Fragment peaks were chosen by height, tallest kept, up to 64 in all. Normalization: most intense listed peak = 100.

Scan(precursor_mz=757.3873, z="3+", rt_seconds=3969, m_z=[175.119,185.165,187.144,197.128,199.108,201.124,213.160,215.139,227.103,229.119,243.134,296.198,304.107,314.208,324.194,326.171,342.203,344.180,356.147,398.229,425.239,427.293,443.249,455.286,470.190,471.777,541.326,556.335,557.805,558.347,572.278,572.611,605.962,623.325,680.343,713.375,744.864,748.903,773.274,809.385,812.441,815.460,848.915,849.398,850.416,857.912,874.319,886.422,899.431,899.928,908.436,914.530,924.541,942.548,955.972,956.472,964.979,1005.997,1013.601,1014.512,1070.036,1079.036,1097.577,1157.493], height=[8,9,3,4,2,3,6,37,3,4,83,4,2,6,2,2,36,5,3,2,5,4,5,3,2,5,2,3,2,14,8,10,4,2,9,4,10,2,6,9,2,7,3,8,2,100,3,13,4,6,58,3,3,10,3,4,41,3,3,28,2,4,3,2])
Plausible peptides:
  LEVITPEENMGDIVGDLNRR (50%)
  IEVITPEENMGDIVGDLNRR (50%)
The sequence fits with Ile and with Leu.
Observed mass: 2269.140 Da
Peak assignments under the best match:
175.119 y1
558.347 y4
942.548 y8
471.777 y8^2
557.805 y10^2
623.325 y11^2
680.343 y12^2
744.864 y13^2
809.385 y14^2
857.912 y15^2
908.436 y16^2
964.979 y17^2
1014.512 y18^2
1079.036 y19^2
243.134 b2
342.203 b3
455.286 b4
556.335 b5
541.326 y4-NH3
713.375 y6-NH3
812.441 y7-NH3
924.541 y8-H2O
1097.577 y10-NH3
848.915 y15-H2O^2
849.398 y15-NH3^2
899.431 y16-H2O^2
899.928 y16-NH3^2
955.972 y17-H2O^2
956.472 y17-NH3^2
1005.997 y18-NH3^2
1070.036 y19-H2O^2
324.194 b3-H2O
215.139 a2
314.208 a3
427.293 a4
185.165 internal VI-CO
199.108 internal TP
201.124 internal EV-CO
213.160 internal VI
227.103 internal PE
229.119 internal EV
356.147 internal PEE
443.249 internal EVIT
470.190 internal PEEN

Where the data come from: Sampled organism(s): Maribacter sp. MAR_2009_72. Conditions of this sample: strain: MAR_2009_72 (DSM 29384); material: cells; medium: HaHa_100V with 0.3 g/L casamino acids; treatment: galactose; dose: 2 g/L; time: harvest at OD600 0.25. The enzyme used for digestion was trypsin. Which instrument and fragmentation? Q Exactive HF and HCD.